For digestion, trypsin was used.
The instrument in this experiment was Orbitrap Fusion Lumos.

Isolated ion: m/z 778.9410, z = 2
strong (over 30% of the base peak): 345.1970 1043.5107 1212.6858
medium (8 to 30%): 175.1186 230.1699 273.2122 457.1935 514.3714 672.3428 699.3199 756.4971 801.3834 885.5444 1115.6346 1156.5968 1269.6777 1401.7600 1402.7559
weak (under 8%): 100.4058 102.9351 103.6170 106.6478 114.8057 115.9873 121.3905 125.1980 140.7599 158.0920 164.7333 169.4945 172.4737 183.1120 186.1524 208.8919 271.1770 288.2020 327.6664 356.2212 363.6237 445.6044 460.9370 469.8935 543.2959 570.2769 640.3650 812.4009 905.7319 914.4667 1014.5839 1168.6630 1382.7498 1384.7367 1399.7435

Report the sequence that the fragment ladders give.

A neutral mass of 1555.867 Da follows from the precursor at m/z 778.9410 with charge 2+.

y series, C-terminal end first, starting from the mass of water plus a proton (19.018):
y1 175.1186: +156.1008 = R
y2 288.2020: +113.0834 = L/I
y4 514.3714: +226.1694 = maybe L/I + L/I
y6 756.4971: +242.1257 = perhaps E + L/I (order unknown)
y7 885.5444: +129.0473 = E
y8 1014.5839: +129.0395 = E
y9 1115.6346: +101.0507 = T
y10 1212.6858: +97.0512 = P
From the end of the y ladder to the whole peptide (MH+): 344.19 = D with the terminal +229.16

b series, N-terminal residue first, counted from a proton (1.007):
b1 345.1970: +344.1897 = D with the terminal +229.16
b3 543.2959: +198.0989 = perhaps P + T (order unknown)
b4 672.3428: +129.0469 = E
b5 801.3834: +129.0406 = E
b6 914.4667: +113.0833 = L/I
b7 1043.5107: +129.0440 = E
b8 1156.5968: +113.0861 = L/I
b9 1269.6777: +113.0809 = L/I
b10 1382.7498: +113.0721 = L/I
MH+ less water exceeds the last b ion by 156.11, corresponding to R

The peptide in the match is [+229.1629]-DPTEEIEILLR, at 1555.866 Da by calculation. The ladders do not distinguish L from I.

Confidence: 0.99
Assigned peaks:
175.1186  y1
288.2020  y2
514.3714  y4
756.4971  y6
885.5444  y7
1014.5839  y8
1115.6346  y9
1212.6858  y10
345.1970  b1
543.2959  b3
672.3428  b4
801.3834  b5
914.4667  b6
1043.5107  b7
1156.5968  b8
1269.6777  b9
1382.7498  b10
158.0920  y1-NH3
271.1770  y2-NH3
356.2212  internal IEI
457.1935  internal PTEE
570.2769  internal PTEEI
699.3199  internal PTEEIE
230.1699  whole tag